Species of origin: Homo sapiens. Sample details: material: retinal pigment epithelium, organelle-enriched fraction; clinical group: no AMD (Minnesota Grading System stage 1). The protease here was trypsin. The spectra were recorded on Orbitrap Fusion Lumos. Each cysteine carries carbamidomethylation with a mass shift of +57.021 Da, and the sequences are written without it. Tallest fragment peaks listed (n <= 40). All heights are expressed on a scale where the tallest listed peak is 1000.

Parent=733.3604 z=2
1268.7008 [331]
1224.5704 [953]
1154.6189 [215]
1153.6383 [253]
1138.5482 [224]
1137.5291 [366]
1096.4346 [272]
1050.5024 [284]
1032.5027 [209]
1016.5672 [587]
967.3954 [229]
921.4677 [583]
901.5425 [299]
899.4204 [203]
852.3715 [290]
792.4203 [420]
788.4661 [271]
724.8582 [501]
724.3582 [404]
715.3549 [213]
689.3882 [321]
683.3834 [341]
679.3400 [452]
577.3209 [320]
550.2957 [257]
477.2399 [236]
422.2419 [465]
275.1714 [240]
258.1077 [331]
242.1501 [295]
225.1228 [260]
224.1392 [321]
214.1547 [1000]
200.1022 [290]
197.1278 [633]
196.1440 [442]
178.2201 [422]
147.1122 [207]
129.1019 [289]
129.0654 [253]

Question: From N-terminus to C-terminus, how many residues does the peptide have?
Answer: Length: 12 residues.

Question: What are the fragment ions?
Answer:
y(1)-H2O 129.10
y(1) 147.11
a(2) 214.15
b(2)-H2O 224.14
b(2)-NH3 225.12
b(2) 242.15
internal-EQ 258.11
y(2) 275.17
y(3) 422.24
y(4) 550.30
y(5) 679.34
precursor-H2O^2 724.36
precursor-NH3^2 724.86
y(6) 792.42
y(7) 921.47
y(8)-H2O 1032.50
y(8) 1050.50
y(9) 1137.53
y(10) 1224.57

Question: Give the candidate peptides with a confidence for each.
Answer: QLSSEELEQFQK
Assignment confidence: 0.99

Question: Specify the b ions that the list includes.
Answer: b2.

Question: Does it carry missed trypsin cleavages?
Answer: Missed sites: 0.

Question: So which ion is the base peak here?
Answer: The peak at m/z 214.1547 is assigned to a(2), which represents the first 2 residues (QL), charge 1+, minus CO.

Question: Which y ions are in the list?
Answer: y1, y2, y3, y4, y5, y6, y7, y8, y9 and y10.